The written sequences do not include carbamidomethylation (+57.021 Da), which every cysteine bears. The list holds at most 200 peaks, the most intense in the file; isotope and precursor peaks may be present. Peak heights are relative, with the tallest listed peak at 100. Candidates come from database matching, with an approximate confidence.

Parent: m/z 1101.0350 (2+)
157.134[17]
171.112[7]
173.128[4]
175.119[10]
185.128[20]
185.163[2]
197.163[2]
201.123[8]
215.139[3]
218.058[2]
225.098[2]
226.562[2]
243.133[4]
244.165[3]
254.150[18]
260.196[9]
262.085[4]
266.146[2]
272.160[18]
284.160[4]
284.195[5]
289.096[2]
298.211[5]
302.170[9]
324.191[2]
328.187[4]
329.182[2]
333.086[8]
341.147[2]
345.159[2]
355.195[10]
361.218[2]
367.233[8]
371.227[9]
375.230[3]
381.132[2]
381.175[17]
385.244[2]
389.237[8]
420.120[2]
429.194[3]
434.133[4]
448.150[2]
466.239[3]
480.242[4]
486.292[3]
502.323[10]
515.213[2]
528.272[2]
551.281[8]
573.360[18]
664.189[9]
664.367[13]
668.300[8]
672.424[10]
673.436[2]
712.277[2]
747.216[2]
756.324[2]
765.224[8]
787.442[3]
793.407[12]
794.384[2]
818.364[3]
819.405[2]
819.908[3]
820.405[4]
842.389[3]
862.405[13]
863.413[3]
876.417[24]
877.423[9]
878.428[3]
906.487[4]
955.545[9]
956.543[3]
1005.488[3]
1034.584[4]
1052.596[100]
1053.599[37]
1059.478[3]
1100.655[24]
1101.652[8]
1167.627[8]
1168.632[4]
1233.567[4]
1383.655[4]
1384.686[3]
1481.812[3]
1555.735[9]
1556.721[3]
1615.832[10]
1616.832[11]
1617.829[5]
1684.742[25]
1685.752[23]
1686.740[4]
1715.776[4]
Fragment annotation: 260.196: y2+ | 389.237: y3+ | 502.323: y4+ | 573.360: y5+ | 672.424: y6+ | 955.545: y9+ | 1052.596: y10+ | 1167.627: y11+ | 1555.735: y15+ | 1715.776: y16+ | 185.128: b2+ | 272.160: b3+ | 385.244: b4+ | 486.292: b5+ | 818.364: b8+ | 371.227: y3-H2O+ | 1034.584: y10-H2O+ | 254.150: b3-H2O+ | 367.233: b4-H2O+ | 157.134: a2+ | 244.165: a3+ | 171.112: int VA | 173.128: int IS-CO | 201.123: int IS | 215.139: int LT | 218.058: int CG | 243.133: int IE | 262.085: int TC | 284.160: int SLT-H2O | 284.195: int VAI | 302.170: int SLT | 333.086: int CGD | 381.175: int DPPA | 420.120: int CGDS | 434.133: int TCGD | 480.242: int PPADV | 551.281: int PPADVA | 956.543: y9+ 13C | 1053.599: y10+ 13C | 1168.632: y11+ 13C
Putative peptide: AISLTCGDSEDPPADVAIELK
How sure: secure, 99%
Molecular formula: C93H153N23O36S
Monoisotopic mass: 2200.0569 Da
Protein match: Galectin-related protein (LGALSL, Q3ZCW2)
Residues: 68-88
Species: Homo sapiens
Precursor neutral mass: 2200.055 Da
Stretches of unproven order: A1-I2, G7-D8, S9-E10, P13-D15, L20-K21

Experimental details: Taxon: Homo sapiens. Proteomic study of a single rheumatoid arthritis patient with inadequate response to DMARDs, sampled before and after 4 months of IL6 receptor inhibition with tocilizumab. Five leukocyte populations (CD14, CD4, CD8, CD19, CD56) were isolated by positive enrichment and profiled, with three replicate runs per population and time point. Conditions of this sample: clinical group: rheumatoid arthritis; material: CD56+ NK cells; method: LC-MS/MS Q Exactive. Frag. method: HCD.